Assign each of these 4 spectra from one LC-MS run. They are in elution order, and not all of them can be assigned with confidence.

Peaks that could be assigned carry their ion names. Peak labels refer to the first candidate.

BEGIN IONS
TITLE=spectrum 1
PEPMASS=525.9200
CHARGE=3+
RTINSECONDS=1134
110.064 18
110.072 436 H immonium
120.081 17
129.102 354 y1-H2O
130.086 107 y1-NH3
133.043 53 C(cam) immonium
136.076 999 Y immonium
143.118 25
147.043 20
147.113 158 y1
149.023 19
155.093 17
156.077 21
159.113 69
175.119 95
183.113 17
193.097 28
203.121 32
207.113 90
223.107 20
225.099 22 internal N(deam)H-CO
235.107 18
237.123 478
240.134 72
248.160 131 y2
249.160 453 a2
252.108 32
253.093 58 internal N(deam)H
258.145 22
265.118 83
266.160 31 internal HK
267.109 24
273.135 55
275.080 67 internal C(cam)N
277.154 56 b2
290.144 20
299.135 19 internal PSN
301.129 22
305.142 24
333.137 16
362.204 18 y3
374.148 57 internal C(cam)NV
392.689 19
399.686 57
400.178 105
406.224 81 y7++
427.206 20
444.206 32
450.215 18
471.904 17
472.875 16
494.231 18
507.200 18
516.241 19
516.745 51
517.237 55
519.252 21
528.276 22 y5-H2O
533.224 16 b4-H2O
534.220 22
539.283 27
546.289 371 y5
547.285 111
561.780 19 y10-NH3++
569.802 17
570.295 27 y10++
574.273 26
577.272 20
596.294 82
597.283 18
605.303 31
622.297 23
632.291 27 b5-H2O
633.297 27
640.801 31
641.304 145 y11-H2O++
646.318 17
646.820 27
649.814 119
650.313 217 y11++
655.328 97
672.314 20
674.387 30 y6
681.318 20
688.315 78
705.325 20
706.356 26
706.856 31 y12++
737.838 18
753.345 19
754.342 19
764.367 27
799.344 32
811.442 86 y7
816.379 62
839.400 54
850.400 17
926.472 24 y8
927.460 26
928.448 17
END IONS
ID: YIC(cam)NVN(deam)HKPSNTK
Confidence in the match: 85%
Alternatives: anything else, probability 15%
Bond coverage: 10 of 12; Measured neutral mass: 1574.738 Da

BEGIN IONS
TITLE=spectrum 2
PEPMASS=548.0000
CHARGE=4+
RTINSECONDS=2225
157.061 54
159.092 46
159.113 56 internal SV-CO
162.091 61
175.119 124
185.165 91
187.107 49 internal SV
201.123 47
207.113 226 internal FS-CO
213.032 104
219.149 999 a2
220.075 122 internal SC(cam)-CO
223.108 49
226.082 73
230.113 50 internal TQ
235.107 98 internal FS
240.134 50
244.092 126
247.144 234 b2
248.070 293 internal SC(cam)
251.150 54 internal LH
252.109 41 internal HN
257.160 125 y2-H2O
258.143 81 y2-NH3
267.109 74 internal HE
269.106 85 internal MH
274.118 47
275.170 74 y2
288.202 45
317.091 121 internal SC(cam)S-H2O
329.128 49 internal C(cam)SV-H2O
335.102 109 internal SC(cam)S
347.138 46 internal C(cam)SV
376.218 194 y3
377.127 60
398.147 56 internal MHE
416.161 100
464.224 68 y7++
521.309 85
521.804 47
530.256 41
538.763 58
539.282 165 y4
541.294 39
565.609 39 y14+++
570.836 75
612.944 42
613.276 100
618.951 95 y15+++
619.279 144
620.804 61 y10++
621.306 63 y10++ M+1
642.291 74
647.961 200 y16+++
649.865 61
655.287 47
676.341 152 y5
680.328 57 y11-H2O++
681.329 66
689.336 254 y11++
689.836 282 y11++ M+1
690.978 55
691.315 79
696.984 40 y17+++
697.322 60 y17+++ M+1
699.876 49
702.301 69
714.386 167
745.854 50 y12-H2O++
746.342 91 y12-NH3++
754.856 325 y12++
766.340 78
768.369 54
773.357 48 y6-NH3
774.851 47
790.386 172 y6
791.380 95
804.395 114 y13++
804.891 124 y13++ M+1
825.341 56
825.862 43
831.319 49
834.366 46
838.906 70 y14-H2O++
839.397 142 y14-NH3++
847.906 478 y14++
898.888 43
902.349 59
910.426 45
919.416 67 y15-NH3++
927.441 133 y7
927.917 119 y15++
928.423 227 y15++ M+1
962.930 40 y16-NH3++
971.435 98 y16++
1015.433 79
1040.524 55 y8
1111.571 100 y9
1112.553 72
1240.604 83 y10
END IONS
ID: VFSC(cam)SVMHEALHNHYTQK via the M+1 peak
Confidence in the match: 90%
Bond coverage: 16 of 17; Measured neutral mass: 2187.971 Da (M+1 peak)

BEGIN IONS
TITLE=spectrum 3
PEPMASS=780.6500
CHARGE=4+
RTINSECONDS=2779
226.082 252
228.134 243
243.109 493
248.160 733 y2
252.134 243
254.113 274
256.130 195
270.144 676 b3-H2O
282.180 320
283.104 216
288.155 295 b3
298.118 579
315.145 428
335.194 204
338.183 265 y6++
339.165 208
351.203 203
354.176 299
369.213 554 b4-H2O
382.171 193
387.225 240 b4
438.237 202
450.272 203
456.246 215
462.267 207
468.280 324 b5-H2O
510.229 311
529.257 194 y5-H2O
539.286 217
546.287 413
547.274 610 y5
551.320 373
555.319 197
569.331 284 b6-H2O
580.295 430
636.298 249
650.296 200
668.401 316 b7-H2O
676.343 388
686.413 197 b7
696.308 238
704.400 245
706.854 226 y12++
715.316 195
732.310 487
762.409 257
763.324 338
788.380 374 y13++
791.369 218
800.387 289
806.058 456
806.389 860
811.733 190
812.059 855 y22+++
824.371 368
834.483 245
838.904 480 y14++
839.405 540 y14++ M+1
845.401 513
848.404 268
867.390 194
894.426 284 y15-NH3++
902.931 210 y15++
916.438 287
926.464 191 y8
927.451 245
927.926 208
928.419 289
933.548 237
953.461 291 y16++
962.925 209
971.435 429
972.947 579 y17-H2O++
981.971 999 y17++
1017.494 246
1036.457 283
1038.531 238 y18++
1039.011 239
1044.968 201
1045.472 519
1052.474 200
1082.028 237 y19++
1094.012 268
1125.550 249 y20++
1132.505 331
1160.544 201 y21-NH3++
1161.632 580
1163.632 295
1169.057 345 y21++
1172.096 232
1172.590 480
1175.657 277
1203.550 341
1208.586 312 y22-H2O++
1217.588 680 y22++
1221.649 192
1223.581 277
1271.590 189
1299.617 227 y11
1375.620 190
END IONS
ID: LSSVVTVPSSSLGTQTYIC(cam)NVNHKPSN(deam)TK
Confidence in the match: 75%
Alternatives: LSSVVTVPSSSLGTQTYIC(cam)NVN(deam)HKPSNTK, probability 20%
Measured neutral mass: 3118.571 Da

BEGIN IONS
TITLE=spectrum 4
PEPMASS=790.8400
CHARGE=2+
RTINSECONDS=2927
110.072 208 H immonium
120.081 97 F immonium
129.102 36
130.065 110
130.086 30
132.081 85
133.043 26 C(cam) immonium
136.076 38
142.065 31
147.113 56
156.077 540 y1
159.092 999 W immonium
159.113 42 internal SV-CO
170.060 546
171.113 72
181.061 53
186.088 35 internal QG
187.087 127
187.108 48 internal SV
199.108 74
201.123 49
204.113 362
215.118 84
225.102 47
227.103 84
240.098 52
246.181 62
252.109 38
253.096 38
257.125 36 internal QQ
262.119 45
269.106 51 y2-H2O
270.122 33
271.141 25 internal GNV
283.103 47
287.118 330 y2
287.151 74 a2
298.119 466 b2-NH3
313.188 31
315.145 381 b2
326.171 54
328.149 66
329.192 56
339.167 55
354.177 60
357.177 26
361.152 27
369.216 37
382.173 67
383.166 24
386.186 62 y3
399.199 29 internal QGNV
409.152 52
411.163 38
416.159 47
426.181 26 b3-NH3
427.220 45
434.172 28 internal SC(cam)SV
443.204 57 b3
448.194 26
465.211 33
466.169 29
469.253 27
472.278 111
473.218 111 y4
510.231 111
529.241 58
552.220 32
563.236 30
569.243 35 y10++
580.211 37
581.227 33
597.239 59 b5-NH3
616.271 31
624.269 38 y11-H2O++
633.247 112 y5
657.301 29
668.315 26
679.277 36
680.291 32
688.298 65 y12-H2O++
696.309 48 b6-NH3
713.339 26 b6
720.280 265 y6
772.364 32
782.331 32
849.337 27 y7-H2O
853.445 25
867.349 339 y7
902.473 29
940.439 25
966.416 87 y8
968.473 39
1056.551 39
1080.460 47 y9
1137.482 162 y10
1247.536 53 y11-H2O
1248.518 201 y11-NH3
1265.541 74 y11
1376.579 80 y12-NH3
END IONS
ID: WQQGNVFSC(cam)SVMH via the M+1 peak
Confidence in the match: 90%
Bond coverage: 11 of 12; Measured neutral mass: 1579.665 Da (M+1 peak)

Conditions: The sample was sourced from Homo sapiens. The sample: material: serum antibodies; clinical group: pemphigus; extract: desmoglein affinity column unbound fraction; method: LC-MS/MS, Q Exactive Plus. Peptides were fragmented with HCD.